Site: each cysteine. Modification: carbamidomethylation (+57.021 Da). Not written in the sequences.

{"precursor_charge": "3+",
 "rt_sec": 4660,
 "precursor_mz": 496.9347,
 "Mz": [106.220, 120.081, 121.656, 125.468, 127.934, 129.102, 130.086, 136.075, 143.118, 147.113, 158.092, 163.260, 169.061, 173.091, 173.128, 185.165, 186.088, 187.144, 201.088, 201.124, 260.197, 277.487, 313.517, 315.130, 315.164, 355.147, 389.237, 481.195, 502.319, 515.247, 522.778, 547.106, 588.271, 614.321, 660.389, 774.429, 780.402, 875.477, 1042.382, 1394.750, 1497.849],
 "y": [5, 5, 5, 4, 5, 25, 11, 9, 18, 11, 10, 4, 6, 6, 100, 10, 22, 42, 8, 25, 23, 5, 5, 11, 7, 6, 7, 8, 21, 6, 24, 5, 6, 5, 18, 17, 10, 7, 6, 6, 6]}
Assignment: SINAEVTNSAIELK
Match probability: 99%
Modifications: none
Intensity explained: 63%
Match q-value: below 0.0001
From protein: Endoribonuclease YicC (yicC, P23839)
Location: 260-273
Organism: Escherichia coli
Order not shown by the fragments: S1-I2, A4-E5, S9-A10
Assignments: y1-H2O = 129.102 | y1-NH3 = 130.086 | y1 = 147.113 | internal NA-CO = 158.092 | internal AE-CO = 173.091 | a2 = 173.128 | internal NA = 186.088 | internal AE = 201.088 | b2 = 201.124 | y2 = 260.197 | internal NAE = 315.130 | b3 = 315.164 | y3 = 389.237 | y4 = 502.319 | b5 = 515.247 | b6 = 614.321 | y6 = 660.389 | y7 = 774.429 | y8 = 875.477

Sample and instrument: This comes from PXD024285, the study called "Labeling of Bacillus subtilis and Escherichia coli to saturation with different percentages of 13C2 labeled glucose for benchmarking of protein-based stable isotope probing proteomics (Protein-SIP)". The study's record names Escherichia coli and Bacillus subtilis subsp. subtilis 6051-HGW. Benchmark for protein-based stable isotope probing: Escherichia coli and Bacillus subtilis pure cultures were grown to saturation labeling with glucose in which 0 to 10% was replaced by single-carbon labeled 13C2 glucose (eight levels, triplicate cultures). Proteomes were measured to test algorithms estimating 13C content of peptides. Sample details: strain: K12; material: cells; medium: M9 minimal medium with glucose; treatment: glucose-2-13C labeling; dose: 0% 13C2 glucose (natural abundance). Cleavage enzyme: trypsin. The fragmentation method was HCD, and the measurements were made on Q Exactive Plus.